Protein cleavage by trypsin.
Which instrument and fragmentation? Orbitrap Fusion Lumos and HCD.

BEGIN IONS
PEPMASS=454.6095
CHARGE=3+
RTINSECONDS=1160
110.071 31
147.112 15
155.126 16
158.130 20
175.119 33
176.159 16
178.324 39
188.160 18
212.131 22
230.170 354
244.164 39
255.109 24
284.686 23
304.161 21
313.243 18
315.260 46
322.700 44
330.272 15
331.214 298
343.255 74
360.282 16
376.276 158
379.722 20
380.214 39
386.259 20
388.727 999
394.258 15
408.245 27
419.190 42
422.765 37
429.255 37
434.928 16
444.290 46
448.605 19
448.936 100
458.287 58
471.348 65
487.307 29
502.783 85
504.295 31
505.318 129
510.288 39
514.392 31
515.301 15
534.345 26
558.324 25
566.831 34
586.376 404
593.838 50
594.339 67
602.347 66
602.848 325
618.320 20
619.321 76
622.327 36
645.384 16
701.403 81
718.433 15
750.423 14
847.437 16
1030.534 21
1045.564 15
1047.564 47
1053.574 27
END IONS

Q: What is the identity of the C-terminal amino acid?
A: K, that is, lysine.

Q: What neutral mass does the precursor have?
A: 1360.807 Da = 3 × (m/z − 1.00728).

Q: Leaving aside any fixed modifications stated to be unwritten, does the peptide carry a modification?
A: Yes. Modification entry: a TMT 6/10/11-plex tag on K2 and a TMT 6/10/11-plex tag on K7.

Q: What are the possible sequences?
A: LK[TMT6plex]DDREK[TMT6plex], probable, 95%

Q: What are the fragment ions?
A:
| m/z | ion |
|---|---|
| 230.170 | whole tag |
| 284.686 | b3-H2O 2+ |
| 322.700 | y3-NH3 2+ |
| 331.214 | y3 2+ |
| 376.276 | y1 |
| 379.722 | y4-H2O 2+ |
| 380.214 | y4-NH3 2+ |
| 388.727 | y4 2+ |
| 429.255 | b5 2+ |
| 448.605 | precursor-H2O 3+ |
| 448.936 | precursor-NH3 3+ |
| 471.348 | b2 |
| 487.307 | y2-H2O |
| 505.318 | y2 |
| 586.376 | b3 |
| 701.403 | b4 |

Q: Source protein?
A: Cytoplasmic dynein 1 heavy chain 1 (DYNC1H1, Q14204), residues 1290 to 1296.